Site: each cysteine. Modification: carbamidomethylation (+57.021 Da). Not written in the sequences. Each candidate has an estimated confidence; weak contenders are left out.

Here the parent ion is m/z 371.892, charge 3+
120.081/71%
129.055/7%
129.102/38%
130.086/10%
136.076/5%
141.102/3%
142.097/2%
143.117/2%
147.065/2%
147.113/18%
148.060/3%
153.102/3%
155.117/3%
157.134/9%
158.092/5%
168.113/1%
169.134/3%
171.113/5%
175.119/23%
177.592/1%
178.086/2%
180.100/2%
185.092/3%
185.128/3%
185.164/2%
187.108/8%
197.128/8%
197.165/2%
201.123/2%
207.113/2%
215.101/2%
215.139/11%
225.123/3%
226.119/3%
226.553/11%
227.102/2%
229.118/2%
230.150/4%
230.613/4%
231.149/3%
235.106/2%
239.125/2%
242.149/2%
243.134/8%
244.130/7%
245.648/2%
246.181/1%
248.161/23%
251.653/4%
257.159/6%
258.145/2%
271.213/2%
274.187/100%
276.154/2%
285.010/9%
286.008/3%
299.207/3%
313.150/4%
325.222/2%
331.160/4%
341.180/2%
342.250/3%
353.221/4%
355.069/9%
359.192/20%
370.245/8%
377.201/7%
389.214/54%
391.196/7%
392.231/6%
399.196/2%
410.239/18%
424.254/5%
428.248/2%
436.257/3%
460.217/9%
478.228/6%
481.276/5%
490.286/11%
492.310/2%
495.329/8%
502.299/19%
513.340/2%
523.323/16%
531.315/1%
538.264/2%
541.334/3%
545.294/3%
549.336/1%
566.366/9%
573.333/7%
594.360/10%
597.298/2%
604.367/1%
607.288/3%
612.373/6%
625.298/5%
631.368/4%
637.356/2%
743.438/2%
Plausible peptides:
1. ELKGLALDVR 99%
Modified residues: none
Intensity explained: 41%
Cleavages seen: 8 of 9
Protein: DNA-directed RNA polymerase subunit beta (rpoB, H9UF09)
Residues: 1159-1168
Organism: Fervidobacterium pennivorans
Stretches of unproven order: E1-L2
Peak labels:
ion	m/z
y1-NH3+	158.092
y1+	175.119
a2+	215.139
b2-H2O+	225.123
internal GLA	242.149
b2+	243.134
y4++	251.653
y2-NH3+	257.159
y2+	274.187
internal LKG	299.207
b3-H2O+	353.221
internal KGLA	370.245
y3+	389.214
b4-H2O+	410.239
b4+	428.248
y4+	502.299
a5+	513.340
b5-H2O+	523.323
b5+	541.334
y5+	573.333
b6-H2O+	594.360
b6+	612.373
y7+	743.438
Probable second peptide in the scan: KDFSFLETK (3+, m/z 372.20): y1+ 147.113, b2+ 244.130, y2+ 248.161, y3+ 377.201, b3+ 391.196, b4+ 478.228, y4+ 490.286, b5+ 625.298, y5+ 637.356

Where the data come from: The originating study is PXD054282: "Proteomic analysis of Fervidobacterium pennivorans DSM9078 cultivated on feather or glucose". The origin of the sample is Fervidobacterium pennivorans DSM 9078. Sample conditions: strain: DSM 9078; genome: CP003260. Proteins were subjected to digestion with trypsin. The peptides were measured on Orbitrap Exploris 480.